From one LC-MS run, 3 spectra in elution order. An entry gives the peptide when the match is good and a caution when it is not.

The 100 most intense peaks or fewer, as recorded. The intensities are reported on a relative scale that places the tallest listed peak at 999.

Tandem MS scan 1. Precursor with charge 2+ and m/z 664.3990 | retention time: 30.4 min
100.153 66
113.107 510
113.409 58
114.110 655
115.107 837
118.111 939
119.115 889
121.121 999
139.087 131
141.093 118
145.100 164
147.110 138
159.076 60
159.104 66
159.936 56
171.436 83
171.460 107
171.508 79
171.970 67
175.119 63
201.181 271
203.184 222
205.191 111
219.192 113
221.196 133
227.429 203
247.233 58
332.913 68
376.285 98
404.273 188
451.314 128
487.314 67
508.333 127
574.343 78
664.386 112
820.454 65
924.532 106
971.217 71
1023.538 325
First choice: none found

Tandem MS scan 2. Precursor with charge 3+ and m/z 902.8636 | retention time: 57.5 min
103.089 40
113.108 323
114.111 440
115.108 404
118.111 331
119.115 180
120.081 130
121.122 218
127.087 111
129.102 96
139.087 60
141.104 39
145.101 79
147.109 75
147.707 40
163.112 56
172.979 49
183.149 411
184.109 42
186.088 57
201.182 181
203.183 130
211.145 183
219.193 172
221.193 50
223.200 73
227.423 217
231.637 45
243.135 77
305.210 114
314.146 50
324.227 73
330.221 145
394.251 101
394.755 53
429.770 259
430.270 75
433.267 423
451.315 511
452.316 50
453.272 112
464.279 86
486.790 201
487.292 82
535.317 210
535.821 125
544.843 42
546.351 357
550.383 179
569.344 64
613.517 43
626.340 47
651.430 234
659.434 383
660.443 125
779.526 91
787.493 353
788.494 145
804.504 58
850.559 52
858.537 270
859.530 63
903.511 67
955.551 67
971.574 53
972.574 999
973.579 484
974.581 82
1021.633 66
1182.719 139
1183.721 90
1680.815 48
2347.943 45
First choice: no peptide assigned

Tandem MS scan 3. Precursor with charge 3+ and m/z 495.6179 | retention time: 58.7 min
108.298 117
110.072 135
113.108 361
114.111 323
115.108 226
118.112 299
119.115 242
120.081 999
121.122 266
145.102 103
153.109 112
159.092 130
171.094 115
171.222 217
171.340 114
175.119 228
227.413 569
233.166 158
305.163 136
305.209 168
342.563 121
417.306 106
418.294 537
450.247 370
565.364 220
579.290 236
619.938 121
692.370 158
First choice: (itraq8)-IFLDLEGAFR, probability 95%
Fragment assignments:
113.108,tag reporter
114.111,tag reporter
115.108,tag reporter
118.112,tag reporter
119.115,tag reporter
121.122,tag reporter
175.119,y(1)
305.163,y(2)-NH3
418.294,b(1)
450.247,y(4)
565.364,b(2)
579.290,y(5)
692.370,y(6)

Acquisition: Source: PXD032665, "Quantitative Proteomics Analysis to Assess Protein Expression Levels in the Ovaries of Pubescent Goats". The biological material was derived from Capra hircus. Enzyme: trypsin. Acquisition instrument: Q Exactive HF.